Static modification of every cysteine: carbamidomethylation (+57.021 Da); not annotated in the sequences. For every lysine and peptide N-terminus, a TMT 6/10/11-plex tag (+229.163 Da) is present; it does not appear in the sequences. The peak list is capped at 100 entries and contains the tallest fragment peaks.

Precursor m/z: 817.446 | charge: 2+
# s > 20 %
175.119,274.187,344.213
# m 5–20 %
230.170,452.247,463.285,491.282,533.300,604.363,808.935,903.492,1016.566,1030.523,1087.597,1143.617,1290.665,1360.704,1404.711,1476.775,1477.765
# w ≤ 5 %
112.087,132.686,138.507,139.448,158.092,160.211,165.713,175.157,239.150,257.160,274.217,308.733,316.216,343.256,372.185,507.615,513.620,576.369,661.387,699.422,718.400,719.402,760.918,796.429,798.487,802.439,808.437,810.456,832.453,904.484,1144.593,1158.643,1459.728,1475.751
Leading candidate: NFLGGNALAASDVR (99%)
Calculated monoisotopic mass: 1632.8787 Da; Cleavages seen: 12 of 13; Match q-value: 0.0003; Protein match: Translocation and assembly module TamB C-terminal domain-containing protein (D0Y83_04980, A0A5P6N9N8); Protein positions: 529-542; Protein's organism: Qipengyuania flava
Assignments: 112.087 is imm. R-NH3, 158.092 is y1-NH3, 175.119 is y1, 230.170 is tag ion, 257.160 is y2-NH3, 274.187 is y2, 316.216 is a1, 344.213 is b1, 372.185 is y3-NH3, 463.285 is a2, 491.282 is b2, 576.369 is a3, 604.363 is b3, 661.387 is b4, 718.400 is b5, 802.439 is y8, 808.437 is precursor-H2O++, 808.935 is precursor-NH3++, 832.453 is b6, 903.492 is b7, 1016.566 is b8, 1030.523 is y11, 1087.597 is b9, 1143.617 is y12, 1158.643 is b10, 1290.665 is y13, 1360.704 is b12

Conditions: The specimen is from Qipengyuania flava. The sample: strain: 21-3; genome: CP032228; material: cells; genotype: wild type; medium: 2216E marine broth in artificial seawater. The digesting enzyme was trypsin. Instrument and fragmentation method: Q Exactive Plus, HCD.